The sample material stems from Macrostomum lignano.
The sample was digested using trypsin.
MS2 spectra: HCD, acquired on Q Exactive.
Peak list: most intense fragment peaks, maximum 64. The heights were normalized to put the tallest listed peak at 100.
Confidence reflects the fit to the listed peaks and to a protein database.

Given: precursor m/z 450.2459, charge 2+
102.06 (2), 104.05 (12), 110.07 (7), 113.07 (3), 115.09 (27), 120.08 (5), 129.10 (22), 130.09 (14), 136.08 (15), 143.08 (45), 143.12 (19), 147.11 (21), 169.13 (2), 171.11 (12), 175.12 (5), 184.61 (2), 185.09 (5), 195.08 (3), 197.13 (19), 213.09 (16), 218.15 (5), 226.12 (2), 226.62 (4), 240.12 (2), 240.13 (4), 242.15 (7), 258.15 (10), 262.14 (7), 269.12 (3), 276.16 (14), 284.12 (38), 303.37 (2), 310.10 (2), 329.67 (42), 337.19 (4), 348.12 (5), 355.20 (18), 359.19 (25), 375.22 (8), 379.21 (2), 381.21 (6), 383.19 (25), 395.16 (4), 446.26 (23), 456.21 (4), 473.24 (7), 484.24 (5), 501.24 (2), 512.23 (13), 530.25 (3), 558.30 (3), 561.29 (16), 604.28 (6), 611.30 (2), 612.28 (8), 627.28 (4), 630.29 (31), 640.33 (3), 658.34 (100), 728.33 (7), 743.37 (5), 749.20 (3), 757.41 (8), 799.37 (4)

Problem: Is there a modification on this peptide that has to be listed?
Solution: No modifications to list.

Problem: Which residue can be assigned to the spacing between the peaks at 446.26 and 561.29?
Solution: The peaks are 115.03 apart, matching aspartate (D) with residue mass 115.03.

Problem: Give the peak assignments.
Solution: 102.06 -> imm E, 115.09 -> a2, 129.10 -> y1-18, 130.09 -> y1-17, 143.08 -> b2, 143.12 -> internal AV-28, 147.11 -> y1, 169.13 -> internal VP-28, 171.11 -> internal AV, 185.09 -> internal PD-28, 197.13 -> internal VP, 213.09 -> internal PD, 242.15 -> b3, 258.15 -> y2-18, 276.16 -> y2, 284.12 -> internal PDA, 329.67 -> y6^2, 375.22 -> y3, 379.21 -> y7^2, 383.19 -> internal AVPD, 446.26 -> y4, 512.23 -> internal PDAVE, 561.29 -> y5, 640.33 -> y6-18, 658.34 -> y6, 757.41 -> y7

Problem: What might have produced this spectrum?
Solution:
1) AAVPDAVEK [high]

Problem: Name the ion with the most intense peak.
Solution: The peak at m/z 658.34 belongs to y6, i.e. the last 6 residues (PDAVEK), charge 1+.

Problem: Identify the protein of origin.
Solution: Cation_ATPase_N domain-containing protein (A0A1I8IUH4), residues 484 to 492 (not unique: other genes encoding it, 3).

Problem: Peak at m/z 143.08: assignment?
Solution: Ion: b2. m/z: 143.08. Corresponds to the first 2 residues (AA), charge 1+.